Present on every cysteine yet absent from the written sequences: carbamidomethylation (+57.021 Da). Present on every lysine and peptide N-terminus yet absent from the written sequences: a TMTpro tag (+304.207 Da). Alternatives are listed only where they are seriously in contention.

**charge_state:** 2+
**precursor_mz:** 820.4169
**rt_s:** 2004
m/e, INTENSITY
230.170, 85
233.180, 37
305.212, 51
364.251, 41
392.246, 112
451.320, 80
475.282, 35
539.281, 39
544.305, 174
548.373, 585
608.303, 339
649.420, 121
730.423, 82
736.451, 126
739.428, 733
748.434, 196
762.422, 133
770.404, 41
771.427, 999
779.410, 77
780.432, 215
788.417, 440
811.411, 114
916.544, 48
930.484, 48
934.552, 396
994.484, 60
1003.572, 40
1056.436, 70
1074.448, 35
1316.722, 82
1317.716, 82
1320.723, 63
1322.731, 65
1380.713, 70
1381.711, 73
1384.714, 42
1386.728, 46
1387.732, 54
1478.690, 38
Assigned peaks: y1 +K 451.320, y2 +P 548.373, y3 +T 649.420, y4 +S 736.451, y6 +PT 934.552, b1 +S 392.246, b2 +M(+15.99) 539.281, y6-H2O 916.544, y7-H3PO4 1003.572, b2-CH4SO 475.282, b3-H3PO4 608.303, b7-H3PO4 994.484, b7-H2O 1074.448, a1 364.251, parent-H3PO4^2 771.427, parent-CH4SO^2 788.417, parent-H2O^2 811.411, intact tag 305.212
Likeliest peptide: SM(+15.99)S(+79.97)PTSTPK
Probability correct: 0.99
Modified residues: oxidation on M2 and phosphorylation on S3 | Monoisotopic mass: 1638.8185 Da | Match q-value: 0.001 | Precursor neutral mass: 1638.819 Da | Residues the ladder does not order: P4-T5

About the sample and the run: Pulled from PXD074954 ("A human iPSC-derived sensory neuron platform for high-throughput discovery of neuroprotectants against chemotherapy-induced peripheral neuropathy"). Source species: Homo sapiens. Digested with trypsin. The mass spectrometer used was Orbitrap Ascend, with HCD as the fragmentation method.